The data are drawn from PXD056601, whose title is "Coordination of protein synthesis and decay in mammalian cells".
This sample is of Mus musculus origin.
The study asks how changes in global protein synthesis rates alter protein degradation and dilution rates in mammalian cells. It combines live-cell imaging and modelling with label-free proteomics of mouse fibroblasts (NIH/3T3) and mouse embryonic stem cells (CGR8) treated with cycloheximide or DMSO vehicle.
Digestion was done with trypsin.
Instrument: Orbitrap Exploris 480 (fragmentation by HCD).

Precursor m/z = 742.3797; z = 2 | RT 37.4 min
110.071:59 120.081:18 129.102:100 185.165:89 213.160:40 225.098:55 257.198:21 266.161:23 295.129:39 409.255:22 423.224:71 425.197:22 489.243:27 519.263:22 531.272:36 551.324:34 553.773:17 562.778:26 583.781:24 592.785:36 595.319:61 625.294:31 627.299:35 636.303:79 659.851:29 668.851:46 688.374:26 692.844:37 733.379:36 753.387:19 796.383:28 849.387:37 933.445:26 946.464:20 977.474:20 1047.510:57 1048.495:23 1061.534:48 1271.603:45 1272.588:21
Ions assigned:
- imm H, 110.071
- imm F, 120.081
- a2, 185.165
- b2, 213.160
- int. SH, 225.098
- int. KK, 257.198
- int. HK, 266.161
- y2, 295.129
- y3, 423.224
- b9(2+), 531.272
- y4, 551.324
- y9-18(2+), 583.781
- y9(2+), 592.785
- b10(2+), 595.319
- y10-18(2+), 627.299
- y10(2+), 636.303
- b11-18(2+), 659.851
- b11(2+), 668.851
- y5, 688.374
- y11(2+), 692.844
- p-18(2+), 733.379
- b7, 796.383
- b8, 933.445
- y7, 946.464
- y8, 1047.510
- b9, 1061.534
- y10, 1271.603
Likeliest peptide: VLSHTEEHKKFE, probability 99%
Modified residues: none
Chemical formula: C66H102N18O21
Theoretical neutral mass: 1482.7467 Da
Error: -1.2 ppm
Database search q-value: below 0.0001
Protein: Very-long-chain (3R)-3-hydroxyacyl-CoA dehydratase 2 (Hacd2, Q9D3B1)
Position in protein: 243-254
Species: Mus musculus
Stretches of unproven order: none